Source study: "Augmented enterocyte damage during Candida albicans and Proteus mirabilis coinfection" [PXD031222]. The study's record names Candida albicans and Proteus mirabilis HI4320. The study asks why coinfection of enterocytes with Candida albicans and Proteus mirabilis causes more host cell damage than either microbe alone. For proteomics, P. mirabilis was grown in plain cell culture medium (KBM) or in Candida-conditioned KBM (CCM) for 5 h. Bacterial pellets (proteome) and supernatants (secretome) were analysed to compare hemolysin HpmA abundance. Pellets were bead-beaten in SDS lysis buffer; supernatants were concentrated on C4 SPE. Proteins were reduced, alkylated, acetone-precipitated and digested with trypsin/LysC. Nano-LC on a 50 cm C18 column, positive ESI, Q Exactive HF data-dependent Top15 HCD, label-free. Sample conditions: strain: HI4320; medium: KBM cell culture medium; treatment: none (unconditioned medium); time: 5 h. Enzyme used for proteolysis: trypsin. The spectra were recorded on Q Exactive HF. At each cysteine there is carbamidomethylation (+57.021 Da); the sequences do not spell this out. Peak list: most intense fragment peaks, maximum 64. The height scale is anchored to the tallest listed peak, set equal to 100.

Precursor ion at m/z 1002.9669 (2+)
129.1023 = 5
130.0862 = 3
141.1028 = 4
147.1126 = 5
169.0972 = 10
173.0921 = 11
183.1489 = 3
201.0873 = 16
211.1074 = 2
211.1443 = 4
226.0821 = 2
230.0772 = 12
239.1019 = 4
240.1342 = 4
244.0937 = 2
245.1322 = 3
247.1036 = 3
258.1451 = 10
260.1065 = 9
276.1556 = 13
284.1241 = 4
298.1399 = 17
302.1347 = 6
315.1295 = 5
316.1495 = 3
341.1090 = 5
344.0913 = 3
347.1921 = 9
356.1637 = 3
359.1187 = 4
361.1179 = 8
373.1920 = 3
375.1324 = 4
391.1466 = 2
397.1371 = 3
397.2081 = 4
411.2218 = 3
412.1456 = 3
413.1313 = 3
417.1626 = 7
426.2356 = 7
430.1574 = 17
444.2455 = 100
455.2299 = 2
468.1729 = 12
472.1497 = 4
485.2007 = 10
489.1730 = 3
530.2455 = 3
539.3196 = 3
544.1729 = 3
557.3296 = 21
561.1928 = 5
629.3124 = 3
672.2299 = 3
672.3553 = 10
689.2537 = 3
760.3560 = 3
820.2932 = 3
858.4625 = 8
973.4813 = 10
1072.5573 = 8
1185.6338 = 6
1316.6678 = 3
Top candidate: AENDMQMLVDSVDLPAEK (secure)
Modified residues: none; Monoisotopic mass: 2003.9180 Da; Cleavages seen: 15 of 17; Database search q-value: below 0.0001; Protein: Universal stress protein (uspG2, B4EX86); Precursor neutral mass: 2003.919 Da
Explained peaks:
- 444.2455: y4
- 557.3296: y5
- 430.1574: b4
- 298.1399: int. PAE
- 201.0873: b2
- 276.1556: y2
- 230.0772: int. ND
- 173.0921: a2
- 973.4813: y9
- 169.0972: int. PA
- 258.1451: y2-H2O
- 672.3553: y6
- 260.1065: int. MQ
- 347.1921: y3
- 858.4625: y8
- 361.1179: int. NDM
- 1072.5573: y10
- 417.1626: int. DSVD
- 426.2356: y4-H2O
- 302.1347: int. VDS
- 1185.6338: y11
- 129.1023: y1-H2O
- 341.1090: int. END-H2O
- 147.1126: y1
- 561.1928: b5
- 315.1295: b3
- 141.1028: int. PA-CO
- 284.1241: int. VDS-H2O
- 359.1187: int. END
- 375.1324: int. DMQ
- 211.1443: int. LP
- 397.2081: int. DLPA
- 411.2218: int. LPAE
- 373.1920: int. QML
- 412.1456: b4-H2O
- 689.2537: b6
- 489.1730: int. NDMQ
- 539.3196: y5-H2O
- 130.0862: y1-NH3
- 1316.6678: y12
- 183.1489: int. LP-CO
- 672.2299: b6-NH3
- 245.1322: int. ML
- 820.2932: b7
- 544.1729: b5-NH3
- 413.1313: b4-NH3
- 226.0821: int. EN-H2O
- 244.0937: int. EN
- 391.1466: int. MQM